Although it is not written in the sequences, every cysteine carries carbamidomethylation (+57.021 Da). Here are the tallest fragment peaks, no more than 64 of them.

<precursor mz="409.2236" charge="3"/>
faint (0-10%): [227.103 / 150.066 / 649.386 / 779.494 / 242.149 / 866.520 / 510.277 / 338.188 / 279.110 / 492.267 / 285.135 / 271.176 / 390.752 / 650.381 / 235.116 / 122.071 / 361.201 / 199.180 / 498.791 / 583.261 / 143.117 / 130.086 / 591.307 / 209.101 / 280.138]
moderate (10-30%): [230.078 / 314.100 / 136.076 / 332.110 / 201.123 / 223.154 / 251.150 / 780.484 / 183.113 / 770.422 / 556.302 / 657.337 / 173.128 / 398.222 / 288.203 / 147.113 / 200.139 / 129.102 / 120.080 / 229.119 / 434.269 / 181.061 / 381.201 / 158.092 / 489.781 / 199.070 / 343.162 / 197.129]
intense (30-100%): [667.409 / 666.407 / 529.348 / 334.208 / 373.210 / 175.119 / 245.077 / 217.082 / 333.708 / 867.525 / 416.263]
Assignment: LDNLIFHPEK
Match probability: 0.90
Calculated mass: 1224.6503 Da; Intensity explained: 14%; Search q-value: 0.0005; Protein: Acyl-CoA dehydrogenase family member 10 (Acad10, Q8K370); Neutral mass: 1224.649 Da; Residues whose order the peaks leave open: L1-D2, F6-H7, P8-E9
What each peak is: 120.080 [Imm-F], 129.102 [y1-H2O], 130.086 [y1-NH3], 147.113 [y1], 201.123 [a2], 229.119 [b2], 343.162 [b3], 373.210 [y3], 657.337 [y5], 770.422 [y6]

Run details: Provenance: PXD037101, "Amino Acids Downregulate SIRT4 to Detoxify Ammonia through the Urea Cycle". The sample was sourced from Mus musculus. Conditions of this sample: material: liver; extract: carbamyl-lysine peptide immunoenrichment. Proteins were cut into peptides with trypsin. The spectra come from Orbitrap Fusion Lumos, and fragmentation was by HCD.